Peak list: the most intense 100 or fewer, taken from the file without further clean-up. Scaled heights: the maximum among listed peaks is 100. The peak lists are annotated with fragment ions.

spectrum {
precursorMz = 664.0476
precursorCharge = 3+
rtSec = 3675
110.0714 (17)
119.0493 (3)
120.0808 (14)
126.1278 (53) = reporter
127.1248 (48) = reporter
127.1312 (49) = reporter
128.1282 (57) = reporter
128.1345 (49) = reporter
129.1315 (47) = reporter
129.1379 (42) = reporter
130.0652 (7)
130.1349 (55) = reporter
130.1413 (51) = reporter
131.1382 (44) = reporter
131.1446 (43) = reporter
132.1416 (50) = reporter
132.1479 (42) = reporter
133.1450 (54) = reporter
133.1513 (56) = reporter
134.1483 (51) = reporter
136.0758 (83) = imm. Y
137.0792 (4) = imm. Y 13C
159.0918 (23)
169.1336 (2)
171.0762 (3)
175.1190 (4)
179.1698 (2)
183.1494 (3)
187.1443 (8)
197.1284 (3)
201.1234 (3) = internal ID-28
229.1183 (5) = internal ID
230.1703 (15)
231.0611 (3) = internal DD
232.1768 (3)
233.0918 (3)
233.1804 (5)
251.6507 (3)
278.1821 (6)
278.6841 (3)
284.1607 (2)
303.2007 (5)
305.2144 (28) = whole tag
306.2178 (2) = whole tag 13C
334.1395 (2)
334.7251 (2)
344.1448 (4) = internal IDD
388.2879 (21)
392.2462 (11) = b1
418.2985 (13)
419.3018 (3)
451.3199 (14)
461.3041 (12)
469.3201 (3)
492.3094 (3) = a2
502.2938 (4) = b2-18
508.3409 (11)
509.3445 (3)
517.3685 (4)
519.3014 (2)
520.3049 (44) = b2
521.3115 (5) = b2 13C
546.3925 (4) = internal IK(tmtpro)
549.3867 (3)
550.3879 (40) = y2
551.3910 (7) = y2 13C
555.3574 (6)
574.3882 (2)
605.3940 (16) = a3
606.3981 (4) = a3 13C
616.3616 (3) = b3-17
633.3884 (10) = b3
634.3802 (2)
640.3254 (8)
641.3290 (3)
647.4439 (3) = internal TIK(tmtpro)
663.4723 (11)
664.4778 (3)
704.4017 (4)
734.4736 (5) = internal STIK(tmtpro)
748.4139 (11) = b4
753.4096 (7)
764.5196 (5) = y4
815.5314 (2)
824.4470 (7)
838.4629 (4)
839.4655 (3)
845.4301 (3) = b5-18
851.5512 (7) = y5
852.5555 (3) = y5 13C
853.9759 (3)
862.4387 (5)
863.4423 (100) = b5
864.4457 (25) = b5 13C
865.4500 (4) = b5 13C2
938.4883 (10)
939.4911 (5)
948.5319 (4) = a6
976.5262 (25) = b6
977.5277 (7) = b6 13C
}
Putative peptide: (tmtpro)-SQIDDLYSTIK(tmtpro)V
P(correct): 99%
Alternatives: none found
Chemical formula: C77[13C]14H150N16[15N]4O28
Calculated mass: 1989.1280 Da
Mass error: -3.5 ppm
Intensity explained: 80%
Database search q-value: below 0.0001
Organism: Homo sapiens
Observed mass: 1989.121 Da
Residues the ladder does not order: T9-I10, K11-V12

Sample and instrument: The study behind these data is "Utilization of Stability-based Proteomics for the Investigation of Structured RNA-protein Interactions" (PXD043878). The biological source of the sample is Homo sapiens. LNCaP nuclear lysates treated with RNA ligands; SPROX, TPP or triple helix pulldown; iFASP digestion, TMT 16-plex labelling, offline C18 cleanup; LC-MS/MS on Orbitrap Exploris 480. Sample details: strain: LNCaP; material: nuclear lysate. Digest: trypsin. The measurements used Orbitrap Exploris 480 as the mass spectrometer and HCD for fragmentation.